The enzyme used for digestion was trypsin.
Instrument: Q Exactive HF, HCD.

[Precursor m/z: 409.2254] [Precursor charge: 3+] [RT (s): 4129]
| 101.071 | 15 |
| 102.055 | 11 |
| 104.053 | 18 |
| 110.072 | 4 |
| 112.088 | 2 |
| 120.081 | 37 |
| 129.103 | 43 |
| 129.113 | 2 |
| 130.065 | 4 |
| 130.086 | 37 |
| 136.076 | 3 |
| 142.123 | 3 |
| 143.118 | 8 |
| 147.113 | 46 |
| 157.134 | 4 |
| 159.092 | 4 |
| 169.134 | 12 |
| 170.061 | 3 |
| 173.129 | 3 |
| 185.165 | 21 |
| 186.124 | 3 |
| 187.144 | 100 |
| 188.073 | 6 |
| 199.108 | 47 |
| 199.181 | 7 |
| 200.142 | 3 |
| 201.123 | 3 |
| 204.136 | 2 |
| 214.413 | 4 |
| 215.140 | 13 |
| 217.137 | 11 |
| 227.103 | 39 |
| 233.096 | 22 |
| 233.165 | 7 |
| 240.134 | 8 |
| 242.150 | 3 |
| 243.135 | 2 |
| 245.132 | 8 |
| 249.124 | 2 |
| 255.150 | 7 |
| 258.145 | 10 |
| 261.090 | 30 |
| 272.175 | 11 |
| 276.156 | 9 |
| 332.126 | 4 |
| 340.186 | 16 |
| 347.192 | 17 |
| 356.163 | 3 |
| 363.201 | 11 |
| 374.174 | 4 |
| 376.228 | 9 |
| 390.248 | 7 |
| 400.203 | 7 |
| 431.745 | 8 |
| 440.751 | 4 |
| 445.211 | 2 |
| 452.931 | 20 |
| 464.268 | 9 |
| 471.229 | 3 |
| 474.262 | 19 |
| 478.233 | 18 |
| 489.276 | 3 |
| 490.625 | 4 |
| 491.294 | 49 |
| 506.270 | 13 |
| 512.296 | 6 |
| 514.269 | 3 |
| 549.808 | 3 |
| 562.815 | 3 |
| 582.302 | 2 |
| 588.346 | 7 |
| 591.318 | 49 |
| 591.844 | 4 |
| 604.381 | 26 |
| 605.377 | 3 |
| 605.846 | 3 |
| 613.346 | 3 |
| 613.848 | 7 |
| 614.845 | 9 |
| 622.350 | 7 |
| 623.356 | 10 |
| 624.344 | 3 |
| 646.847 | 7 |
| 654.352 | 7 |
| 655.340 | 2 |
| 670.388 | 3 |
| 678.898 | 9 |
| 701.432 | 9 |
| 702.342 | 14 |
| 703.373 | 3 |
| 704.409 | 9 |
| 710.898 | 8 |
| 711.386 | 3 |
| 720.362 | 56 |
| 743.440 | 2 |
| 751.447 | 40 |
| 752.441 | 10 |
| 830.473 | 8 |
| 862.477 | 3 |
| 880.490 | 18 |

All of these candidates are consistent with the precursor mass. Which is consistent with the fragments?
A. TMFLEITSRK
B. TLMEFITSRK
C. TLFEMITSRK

Answer: B

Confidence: 0.99
Peak assignments: 102.055 -> E immonium; 104.053 -> M immonium; 112.088 -> R-NH3 immonium; 120.081 -> F immonium; 129.103 -> y1-H2O; 129.113 -> R immonium; 130.086 -> y1-NH3; 147.113 -> y1; 187.144 -> a2; 215.140 -> b2; 356.163 -> LME-H2O internal; 374.174 -> LME internal; 376.228 -> y6(2+); 390.248 -> y3; 431.745 -> y7-H2O(2+); 440.751 -> y7(2+); 474.262 -> y4-NH3; 491.294 -> y4; 506.270 -> y8(2+); 562.815 -> y9(2+); 604.381 -> y5; 751.447 -> y6; 862.477 -> y7-H2O; 880.490 -> y7